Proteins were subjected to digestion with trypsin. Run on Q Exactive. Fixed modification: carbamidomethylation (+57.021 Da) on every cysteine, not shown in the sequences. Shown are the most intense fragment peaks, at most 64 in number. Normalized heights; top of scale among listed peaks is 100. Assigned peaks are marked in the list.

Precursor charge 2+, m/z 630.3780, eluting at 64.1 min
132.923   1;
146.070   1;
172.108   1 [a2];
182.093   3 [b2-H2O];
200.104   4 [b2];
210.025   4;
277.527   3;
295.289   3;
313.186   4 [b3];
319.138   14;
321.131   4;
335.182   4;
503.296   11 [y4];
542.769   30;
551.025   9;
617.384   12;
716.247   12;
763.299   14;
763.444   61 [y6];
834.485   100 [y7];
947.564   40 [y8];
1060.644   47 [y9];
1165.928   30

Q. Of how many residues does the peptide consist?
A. 11 residues long.

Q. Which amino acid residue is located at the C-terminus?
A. R, arginine.

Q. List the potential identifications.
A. QALLAFLSQIR (99%)

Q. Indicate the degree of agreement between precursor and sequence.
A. Computed m/z 630.3772, giving +1.3 ppm error.

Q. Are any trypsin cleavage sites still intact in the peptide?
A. The peptide contains none.

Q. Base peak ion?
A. At m/z 834.485: y7, corresponding to the last 7 residues (AFLSQIR), charge 1+.